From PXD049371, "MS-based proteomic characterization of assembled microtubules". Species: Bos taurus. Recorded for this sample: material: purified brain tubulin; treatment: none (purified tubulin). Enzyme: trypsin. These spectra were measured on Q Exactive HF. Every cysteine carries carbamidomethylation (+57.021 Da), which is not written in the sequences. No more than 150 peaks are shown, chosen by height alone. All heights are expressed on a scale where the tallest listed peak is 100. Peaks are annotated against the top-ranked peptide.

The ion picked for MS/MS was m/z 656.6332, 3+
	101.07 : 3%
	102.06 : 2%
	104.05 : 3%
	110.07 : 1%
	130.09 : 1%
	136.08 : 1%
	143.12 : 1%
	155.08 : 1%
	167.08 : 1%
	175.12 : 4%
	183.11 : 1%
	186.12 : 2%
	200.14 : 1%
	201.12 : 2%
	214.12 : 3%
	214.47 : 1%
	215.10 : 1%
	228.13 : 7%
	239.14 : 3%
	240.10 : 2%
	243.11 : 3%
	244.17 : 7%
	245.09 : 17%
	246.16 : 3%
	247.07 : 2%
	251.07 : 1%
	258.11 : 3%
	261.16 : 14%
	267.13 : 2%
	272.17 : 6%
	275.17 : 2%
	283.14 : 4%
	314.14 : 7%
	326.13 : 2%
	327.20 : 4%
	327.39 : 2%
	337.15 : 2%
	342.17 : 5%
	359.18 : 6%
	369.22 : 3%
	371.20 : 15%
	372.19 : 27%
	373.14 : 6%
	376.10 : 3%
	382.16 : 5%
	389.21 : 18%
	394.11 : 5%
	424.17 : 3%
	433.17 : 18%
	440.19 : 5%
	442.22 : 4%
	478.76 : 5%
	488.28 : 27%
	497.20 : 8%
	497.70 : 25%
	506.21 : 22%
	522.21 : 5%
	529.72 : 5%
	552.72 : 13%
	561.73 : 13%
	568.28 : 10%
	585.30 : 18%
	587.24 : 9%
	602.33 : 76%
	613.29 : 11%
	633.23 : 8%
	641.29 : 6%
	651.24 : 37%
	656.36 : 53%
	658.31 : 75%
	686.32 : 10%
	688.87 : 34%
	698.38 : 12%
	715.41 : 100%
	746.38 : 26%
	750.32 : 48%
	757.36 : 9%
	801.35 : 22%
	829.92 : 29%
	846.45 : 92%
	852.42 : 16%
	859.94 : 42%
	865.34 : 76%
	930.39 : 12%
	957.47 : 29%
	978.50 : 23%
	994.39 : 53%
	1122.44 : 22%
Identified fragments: y2 +NK = 261.16, y3 +Q = 389.21, y4 +V = 488.28, y5 +N = 602.33, y6 +L = 715.41, y7 +M = 846.45, b2 +(fo)-MS = 247.07, b3 +M(ox) = 394.11, b4 +K = 522.21, b5 +E = 651.24, b5^2+ = 326.13, b6 +V = 750.32, b7 +D = 865.34, b7^2+ = 433.17, b8 +E = 994.39, b8^2+ = 497.70, b9 +Q = 1122.44, b9^2+ = 561.73, y1-17 = 130.09, y3-18 = 371.20, y3-17 = 372.19, y5-17 = 585.30, y6-17 = 698.38, y14-18^2+ = 852.42, b3-18 = 376.10, b5-18 = 633.23, b6-64 = 686.32, b7-64 = 801.35, b7-18^2+ = 424.17, b8-64 = 930.39, b9-18^2+ = 552.72, internal-NV-28 = 186.12, internal-LN-28 = 200.14, internal-NV = 214.12, internal-VD = 215.10, internal-LN = 228.13, internal-EQ-18 = 240.10, internal-QN = 243.11, internal-EQ = 258.11, internal-LNV = 327.20, internal-NVQ = 342.17, internal-MLN = 359.18, internal-DEQ = 373.14, imm Q = 101.07, imm E = 102.06, imm M = 104.05
What it could be:
1. (fo)-MSM(ox)KEVDEQMLNVQNK - 50%
2. MS(fo)M(ox)KEVDEQMLNVQNK - 30%
3. another sequence or form - 20%
Observed mass: 1966.878 Da